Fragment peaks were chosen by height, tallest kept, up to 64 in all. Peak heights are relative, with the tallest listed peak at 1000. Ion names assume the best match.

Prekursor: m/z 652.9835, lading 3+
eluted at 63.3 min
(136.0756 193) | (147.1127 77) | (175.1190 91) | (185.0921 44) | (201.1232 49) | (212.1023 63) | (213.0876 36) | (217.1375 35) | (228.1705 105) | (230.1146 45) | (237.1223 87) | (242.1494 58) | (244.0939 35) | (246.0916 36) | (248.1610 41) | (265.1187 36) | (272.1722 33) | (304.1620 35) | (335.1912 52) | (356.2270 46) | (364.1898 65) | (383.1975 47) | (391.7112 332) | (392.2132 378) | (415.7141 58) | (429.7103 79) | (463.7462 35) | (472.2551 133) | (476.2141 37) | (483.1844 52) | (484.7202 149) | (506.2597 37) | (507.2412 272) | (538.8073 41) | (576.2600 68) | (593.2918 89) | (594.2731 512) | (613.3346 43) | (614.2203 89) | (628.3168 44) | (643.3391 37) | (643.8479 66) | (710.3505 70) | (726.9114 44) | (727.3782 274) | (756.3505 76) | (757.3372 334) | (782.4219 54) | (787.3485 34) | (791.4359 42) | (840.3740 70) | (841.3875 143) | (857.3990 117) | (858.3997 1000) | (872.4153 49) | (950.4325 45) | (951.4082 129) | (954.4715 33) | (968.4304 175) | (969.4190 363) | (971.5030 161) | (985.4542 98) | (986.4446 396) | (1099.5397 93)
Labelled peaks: 136.0756: immonium Y, 147.1127: y1, 212.1023: int QT-H2O, 228.1705: b2, 230.1146: int QT, 237.1223: int TY-CO, 242.1494: int IQ, 244.0939: int EN, 246.0916: int NM, 248.1610: y2, 265.1187: int TY, 335.1912: y3, 356.2270: b3, 364.1898: b7++, 392.2132: y4, 429.7103: b8++, 484.7202: y9-H2O++, 506.2597: int IQTY, 507.2412: y5, 576.2600: y6-H2O, 594.2731: y6, 613.3346: b6, 710.3505: b7-NH3, 727.3782: b7, 757.3372: y7, 840.3740: y8-H2O, 841.3875: b8-NH3, 858.3997: b8, 954.4715: b9-NH3, 968.4304: y9-H2O, 969.4190: y9-NH3, 971.5030: b9, 986.4446: y9, 1099.5397: b10
Hits:
* VKQGAENMIQTYSN(deam)GSTK	near certain, 99%
Mods: deamidation on N14
Bonds covered: 14 of 17
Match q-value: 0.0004
From protein: Serine/threonine-protein kinase N1 (PKN1, Q16512)
Protein positions: 141-158
Measured neutral mass: 1955.929 Da
Residues the ladder does not order: V1-K2, G4-E6

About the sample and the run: Species in the dataset: Homo sapiens and Mus musculus. The digesting enzyme was trypsin. Data acquired on Q Exactive.